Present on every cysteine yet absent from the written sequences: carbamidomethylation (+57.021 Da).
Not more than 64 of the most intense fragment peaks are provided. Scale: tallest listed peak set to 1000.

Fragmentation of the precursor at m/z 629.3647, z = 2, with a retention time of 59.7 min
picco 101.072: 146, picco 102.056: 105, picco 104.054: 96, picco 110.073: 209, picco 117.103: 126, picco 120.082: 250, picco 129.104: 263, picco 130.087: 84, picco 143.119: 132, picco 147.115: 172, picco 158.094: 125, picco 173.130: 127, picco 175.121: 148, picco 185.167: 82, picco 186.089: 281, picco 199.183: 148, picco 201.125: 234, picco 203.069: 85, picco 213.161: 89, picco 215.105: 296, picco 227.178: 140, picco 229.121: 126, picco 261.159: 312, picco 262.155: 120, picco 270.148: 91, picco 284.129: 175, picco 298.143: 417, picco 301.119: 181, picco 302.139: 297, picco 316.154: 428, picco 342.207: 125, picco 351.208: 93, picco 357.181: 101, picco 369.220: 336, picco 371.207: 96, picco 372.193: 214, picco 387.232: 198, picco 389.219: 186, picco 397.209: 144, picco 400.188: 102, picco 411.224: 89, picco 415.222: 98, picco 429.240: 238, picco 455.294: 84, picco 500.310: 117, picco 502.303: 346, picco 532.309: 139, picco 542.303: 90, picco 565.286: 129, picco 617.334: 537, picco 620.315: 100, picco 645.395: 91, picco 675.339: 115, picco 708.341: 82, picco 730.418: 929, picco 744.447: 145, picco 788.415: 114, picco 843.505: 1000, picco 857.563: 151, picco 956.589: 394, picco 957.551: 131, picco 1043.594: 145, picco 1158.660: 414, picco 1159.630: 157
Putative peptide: VDSILNLDQLK [about even]; or VDISLNLDQLK [less likely]
These differ by one swap of neighbours.
Neutral mass: 1256.715 Da
Ion assignments (top candidate):
| m/z | ion |
|---|---|
| 101.072 | Imm-Q |
| 129.104 | y1-18 |
| 130.087 | y1-17 |
| 147.115 | y1 |
| 215.105 | b2 |
| 284.129 | b3-18 |
| 298.143 | int. DSI-18 |
| 302.139 | b3 |
| 316.154 | int. DSI |
| 357.181 | int. LDQ |
| 397.209 | b4-18 |
| 415.222 | b4 |
| 429.240 | int. DSIL |
| 730.418 | y6 |
| 843.505 | y7 |
| 956.589 | y8 |
| 1158.660 | y10 |

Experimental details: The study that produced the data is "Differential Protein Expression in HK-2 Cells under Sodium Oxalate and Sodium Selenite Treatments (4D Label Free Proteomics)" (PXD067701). Organism of origin: Homo sapiens. Sample details: strain: HK-2; material: cells. Proteins were digested with trypsin. The spectra come from Q Exactive, and fragmentation was by HCD.